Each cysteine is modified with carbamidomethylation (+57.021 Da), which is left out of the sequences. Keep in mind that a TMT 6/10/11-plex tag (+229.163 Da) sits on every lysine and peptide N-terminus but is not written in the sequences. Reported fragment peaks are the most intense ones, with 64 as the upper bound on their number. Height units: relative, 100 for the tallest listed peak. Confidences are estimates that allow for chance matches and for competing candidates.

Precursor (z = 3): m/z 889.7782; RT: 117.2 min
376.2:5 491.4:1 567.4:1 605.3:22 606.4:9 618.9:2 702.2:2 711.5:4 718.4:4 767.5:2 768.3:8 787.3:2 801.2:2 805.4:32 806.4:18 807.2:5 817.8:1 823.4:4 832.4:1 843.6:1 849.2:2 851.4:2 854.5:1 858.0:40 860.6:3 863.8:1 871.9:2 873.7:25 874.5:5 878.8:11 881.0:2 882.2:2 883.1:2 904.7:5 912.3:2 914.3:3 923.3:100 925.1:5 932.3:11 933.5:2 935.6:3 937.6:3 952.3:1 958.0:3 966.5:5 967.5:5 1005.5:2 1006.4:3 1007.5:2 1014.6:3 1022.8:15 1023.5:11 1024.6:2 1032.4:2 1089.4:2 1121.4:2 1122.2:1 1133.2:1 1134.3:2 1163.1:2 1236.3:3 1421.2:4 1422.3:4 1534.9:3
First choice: YSYEYDADGQLQTVSINDK, confident, 99%
Modifications: only the fixed ones | Elemental formula: C112[13C]8H181N25[15N]2O41 | Calculated monoisotopic mass: 2666.3117 Da | Intensity explained: 69% | Backbone bonds with an ion: 8 of 18 | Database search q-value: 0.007 | Observed mass: 2666.313 Da | Residues the ladder does not order: Y1-A7, D8-Q10, T13-V14, N17-D18
Assigned peaks: y1 +K (376.2); y3 +ND (605.3); y4 +I (718.4); y5 +S (805.4); y7 +TV (1005.5); b7 (1121.4); b10 2+ +DGQ (711.5); b11 2+ +L (768.3); b14 2+ +QTV (932.3); y5-H2O (787.3); y14-H2O 2+ (858.0); b13-H2O 2+ (873.7); b14-H2O 2+ (923.3); b15-H2O 2+ (966.5); b16-H2O 2+ (1022.8); y3 isotope (606.4); y5 isotope (806.4)

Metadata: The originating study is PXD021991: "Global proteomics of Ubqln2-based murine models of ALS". Organisms in this study: Homo sapiens and Mus musculus. Conditions of this sample: material: hippocampus; tmt channels: Ubqln2 knockout and wild type littermates mixed; method: TMT10-plex SPS-MS3, Orbitrap Fusion; fraction: 12. The protease used was trypsin. Spectra were acquired by CID fragmentation. Fragments were measured at unit resolution, so match them within 0.5 m/z.